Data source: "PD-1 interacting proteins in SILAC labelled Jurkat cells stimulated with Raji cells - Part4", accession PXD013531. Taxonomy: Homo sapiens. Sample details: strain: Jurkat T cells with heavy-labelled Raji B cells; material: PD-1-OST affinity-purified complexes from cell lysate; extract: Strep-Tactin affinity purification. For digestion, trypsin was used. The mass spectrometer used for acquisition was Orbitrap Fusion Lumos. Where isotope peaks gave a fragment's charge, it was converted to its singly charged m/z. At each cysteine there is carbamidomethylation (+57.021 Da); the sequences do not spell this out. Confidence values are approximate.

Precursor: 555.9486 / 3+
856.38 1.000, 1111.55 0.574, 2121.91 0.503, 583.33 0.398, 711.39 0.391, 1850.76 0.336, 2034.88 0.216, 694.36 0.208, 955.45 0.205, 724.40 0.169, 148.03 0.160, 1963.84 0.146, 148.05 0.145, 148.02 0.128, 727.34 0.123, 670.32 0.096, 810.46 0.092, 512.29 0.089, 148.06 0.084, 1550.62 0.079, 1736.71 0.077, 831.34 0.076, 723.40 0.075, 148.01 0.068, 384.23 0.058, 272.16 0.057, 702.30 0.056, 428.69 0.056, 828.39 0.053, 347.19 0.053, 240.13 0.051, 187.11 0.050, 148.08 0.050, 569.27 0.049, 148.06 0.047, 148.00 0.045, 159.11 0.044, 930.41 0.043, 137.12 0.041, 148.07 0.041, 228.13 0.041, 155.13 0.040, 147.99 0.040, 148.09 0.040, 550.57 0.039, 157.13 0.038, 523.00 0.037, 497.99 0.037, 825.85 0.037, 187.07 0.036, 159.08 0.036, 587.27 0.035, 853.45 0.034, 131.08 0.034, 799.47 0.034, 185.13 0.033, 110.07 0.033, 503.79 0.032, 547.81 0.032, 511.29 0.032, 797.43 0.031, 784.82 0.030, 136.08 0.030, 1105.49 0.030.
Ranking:
1) SR(+10.01)WETGEVQAQSAAK(+8.01) [0.99]
Mods: a heavy SILAC label on R2 and a heavy SILAC label on K15; Formula: C57[13C]12H110N16[15N]6O25; Monoisotopic mass: 1664.8237 Da; Mass error: +0.2 ppm; Intensity explained: 44%; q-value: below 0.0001; Residues whose order the peaks leave open: S1-E4, S12-A14
Ions assigned: 155.13 is y1 | 384.23 is y4 | 512.29 is y5 | 583.33 is y6 | 711.39 is y7 | 810.46 is y8 | 569.27 is b4 | 670.32 is b5 | 727.34 is b6 | 856.38 is b7 | 428.69 is b7++ | 955.45 is b8 | 137.12 is y1-H2O | 694.36 is y7-NH3 | 347.19 is y7-H2O++ | 828.39 is a7 | 131.08 is int TG-CO | 159.08 is int TG | 187.07 is int GE | 228.13 is int VQ